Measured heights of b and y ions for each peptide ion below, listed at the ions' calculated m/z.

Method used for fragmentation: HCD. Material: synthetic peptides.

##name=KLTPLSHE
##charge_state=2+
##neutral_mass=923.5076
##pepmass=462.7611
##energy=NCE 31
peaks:
796.420 | 229 y7; 777.462 | 12 b7; 683.336 | 782 y6; 640.403 | 96 b6; 582.288 | 999 y5; 553.371 | 24 b5;
485.235 | 108 y4; 389.235 | 60 b7(2+); 372.151 | 578 y3; 343.234 | 132 b3; 342.172 | 24 y6(2+); 291.648 | 72 y5(2+);
285.119 | 626 y2; 242.186 | 205 b2; 148.060 | 48 y1
$$$$

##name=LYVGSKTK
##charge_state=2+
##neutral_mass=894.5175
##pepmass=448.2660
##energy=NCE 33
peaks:
782.441 | 310 y7; 619.377 | 999 y6; 520.309 | 659 y5; 463.287 | 90 y4; 391.724 | 30 y7(2+); 376.255 | 70 y3;
310.192 | 30 y6(2+); 277.155 | 350 b2; 248.160 | 130 y2; 147.113 | 70 y1
$$$$

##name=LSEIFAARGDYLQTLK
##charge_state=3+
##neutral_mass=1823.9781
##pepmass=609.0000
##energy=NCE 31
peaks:
1565.796 | 10 b14; 1223.605 | 40 b11; 937.499 | 30 y8; 856.454 | 999 y15(2+); 812.938 | 719 y14(2+); 765.451 | 60 y6;
748.417 | 500 y13(2+); 691.875 | 739 y12(2+); 618.341 | 200 y11(2+); 602.387 | 20 y5; 582.822 | 70 y10(2+); 489.303 | 40 y4;
361.245 | 110 y3; 330.166 | 130 b3; 260.197 | 80 y2; 201.123 | 170 b2; 147.113 | 120 y1
$$$$

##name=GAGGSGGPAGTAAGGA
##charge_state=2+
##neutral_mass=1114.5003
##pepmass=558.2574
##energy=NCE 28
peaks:
1026.460 | 90 b15; 969.438 | 260 b14; 912.417 | 400 b13; 873.406 | 40 y12; 841.380 | 450 b12; 786.374 | 60 y11;
770.343 | 130 b11; 729.353 | 90 y10; 672.331 | 160 y9; 669.295 | 90 b10; 612.274 | 170 b9; 575.278 | 20 y8;
541.237 | 20 b8; 504.241 | 180 y7; 447.220 | 90 y6; 444.184 | 60 b7; 387.162 | 50 b6; 346.172 | 190 y5;
330.141 | 110 b5; 275.135 | 380 y4; 243.109 | 80 b4; 204.098 | 869 y3; 186.087 | 210 b3; 147.076 | 999 y2;
129.066 | 170 b2
$$$$

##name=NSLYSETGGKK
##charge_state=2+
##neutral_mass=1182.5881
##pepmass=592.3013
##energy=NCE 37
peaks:
1069.552 | 50 y10; 982.520 | 310 y9; 869.436 | 999 y8; 706.373 | 819 y7; 619.341 | 160 y6; 535.280 | 10 y10(2+);
491.764 | 10 y9(2+); 490.298 | 260 y5; 435.222 | 40 y8(2+); 389.251 | 150 y4; 332.229 | 60 y3; 315.166 | 350 b3;
275.208 | 70 y2; 202.082 | 450 b2; 147.113 | 100 y1
$$$$

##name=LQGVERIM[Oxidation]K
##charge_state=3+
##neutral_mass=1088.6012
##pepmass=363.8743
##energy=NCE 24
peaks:
848.466 | 10 y7; 692.376 | 60 y5; 563.333 | 20 y4; 488.766 | 340 y8(2+); 424.737 | 999 y7(2+); 407.232 | 10 y3;
396.226 | 30 y6(2+); 346.692 | 30 y5(2+); 294.148 | 30 y2; 242.150 | 110 b2; 147.113 | 40 y1
$$$$

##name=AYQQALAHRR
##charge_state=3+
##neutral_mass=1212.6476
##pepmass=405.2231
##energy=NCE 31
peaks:
723.437 | 20 y6; 571.812 | 240 y9(2+); 539.316 | 10 y4; 490.281 | 999 y8(2+); 468.279 | 10 y3; 426.252 | 370 y7(2+);
362.222 | 150 y6(2+); 326.704 | 40 y5(2+); 270.162 | 30 y4(2+); 235.108 | 60 b2; 175.119 | 90 y1
$$$$

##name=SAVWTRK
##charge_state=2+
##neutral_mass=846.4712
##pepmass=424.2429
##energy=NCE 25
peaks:
760.446 | 20 y6; 701.373 | 70 b6; 689.409 | 430 y5; 590.341 | 999 y4; 444.224 | 40 b4; 404.262 | 250 y3;
380.727 | 170 y6(2+); 345.208 | 689 y5(2+); 303.214 | 20 y2; 295.674 | 80 y4(2+); 258.145 | 150 b3; 159.076 | 280 b2;
147.113 | 40 y1
$$$$

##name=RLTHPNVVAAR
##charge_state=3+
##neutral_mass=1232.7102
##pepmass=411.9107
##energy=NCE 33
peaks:
726.426 | 170 y7; 719.395 | 20 b6; 629.373 | 579 y6; 515.330 | 519 y5; 508.299 | 999 b4; 494.788 | 20 b9(2+);
459.269 | 30 b8(2+); 416.262 | 639 y4; 409.735 | 110 b7(2+); 371.240 | 190 b3; 363.716 | 270 y7(2+); 360.201 | 380 b6(2+);
317.193 | 480 y3; 303.180 | 20 b5(2+); 270.192 | 30 b2; 254.653 | 80 b4(2+); 246.156 | 60 y2; 186.124 | 30 b3(2+);
175.119 | 220 y1
$$$$

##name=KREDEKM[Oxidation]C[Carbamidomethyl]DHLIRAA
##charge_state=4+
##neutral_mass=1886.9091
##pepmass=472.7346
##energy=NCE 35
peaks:
955.478 | 10 y8; 795.447 | 20 y7; 786.410 | 20 b6; 680.420 | 50 y6; 673.285 | 100 b10(2+); 658.315 | 110 b5;
615.808 | 50 y10(2+); 604.755 | 60 b9(2+); 587.279 | 40 y14(3+); 551.760 | 250 y9(2+); 543.361 | 589 y5; 529.273 | 999 b4;
492.231 | 20 y12(3+); 486.887 | 30 b11(3+); 478.243 | 160 y8(2+); 453.888 | 340 y11(3+); 449.192 | 110 b10(3+); 430.277 | 789 y4;
414.246 | 40 b3; 410.874 | 90 y10(3+); 398.227 | 30 y7(2+); 393.709 | 110 b6(2+); 340.714 | 280 y6(2+); 329.661 | 20 b5(2+);
317.193 | 160 y3; 285.203 | 20 b2; 272.184 | 70 y5(2+); 265.140 | 120 b4(2+); 161.092 | 30 y2
$$$$

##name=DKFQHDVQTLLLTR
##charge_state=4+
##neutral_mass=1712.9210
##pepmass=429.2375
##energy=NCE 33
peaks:
1099.517 | 20 b9; 998.469 | 30 b8; 870.410 | 90 b7; 771.342 | 70 b6; 716.466 | 10 y6; 656.315 | 30 b5;
615.419 | 40 y5; 550.262 | 100 b9(2+); 519.256 | 30 b4; 502.335 | 999 y4; 499.738 | 170 b8(2+); 435.709 | 140 b7(2+);
391.198 | 20 b3; 389.251 | 839 y3; 386.175 | 180 b6(2+); 328.661 | 20 b5(2+); 276.167 | 310 y2; 251.671 | 30 y4(2+);
244.129 | 30 b2; 195.129 | 20 y3(2+); 175.119 | 260 y1
$$$$

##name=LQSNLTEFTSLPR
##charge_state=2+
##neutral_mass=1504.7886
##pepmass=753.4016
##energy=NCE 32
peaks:
1264.653 | 999 y11; 1177.621 | 210 y10; 1063.578 | 220 y9; 950.494 | 859 y8; 933.468 | 10 b8; 849.446 | 370 y7;
720.404 | 340 y6; 657.357 | 10 b6; 573.336 | 200 y5; 556.309 | 70 b5; 472.288 | 110 y4; 443.225 | 70 b4;
385.256 | 60 y3; 329.182 | 90 b3; 272.172 | 250 y2; 242.150 | 450 b2; 175.119 | 40 y1
$$$$

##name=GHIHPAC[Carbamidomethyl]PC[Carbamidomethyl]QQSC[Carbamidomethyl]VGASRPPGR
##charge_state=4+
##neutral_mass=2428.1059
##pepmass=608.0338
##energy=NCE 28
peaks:
1030.435 | 100 b9; 992.949 | 90 y18(2+); 908.904 | 120 y16(2+); 828.888 | 969 y15(2+); 780.362 | 280 y14(2+); 773.351 | 699 b7;
700.347 | 759 y13(2+); 687.296 | 80 b12(2+); 662.301 | 340 y18(3+); 643.779 | 190 b11(2+); 636.317 | 869 y12(2+); 613.320 | 300 b6;
606.271 | 230 y16(3+); 579.750 | 210 b10(2+); 572.288 | 999 y11(2+); 552.928 | 889 y15(3+); 528.772 | 210 y10(2+); 515.721 | 170 b9(2+);
448.757 | 120 y9(2+); 445.231 | 350 b4; 399.222 | 110 y8(2+); 387.179 | 450 b7(2+); 307.164 | 100 b6(2+); 195.088 | 100 b2
$$$$

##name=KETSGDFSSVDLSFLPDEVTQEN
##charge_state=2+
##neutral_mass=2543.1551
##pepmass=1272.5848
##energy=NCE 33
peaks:
1613.769 | 10 b15; 1500.685 | 21 b14; 1353.617 | 93 b13; 1278.585 | 21 y11; 1266.585 | 165 b12; 1191.553 | 21 y10;
1153.501 | 237 b11; 1044.484 | 206 y9; 1038.474 | 227 b10; 1027.484 | 72 b19(2+); 939.405 | 103 b9; 931.400 | 999 y8;
852.373 | 165 b8; 834.348 | 72 y7; 807.388 | 21 b15(2+); 765.341 | 216 b7; 750.846 | 31 b14(2+); 719.321 | 51 y6;
677.312 | 41 b13(2+); 633.796 | 21 b12(2+); 618.273 | 319 b6; 590.278 | 144 y5; 503.246 | 51 b5; 491.210 | 700 y4;
446.225 | 72 b4; 390.162 | 402 y3; 262.103 | 515 y2; 258.145 | 72 b2; 133.061 | 443 y1
$$$$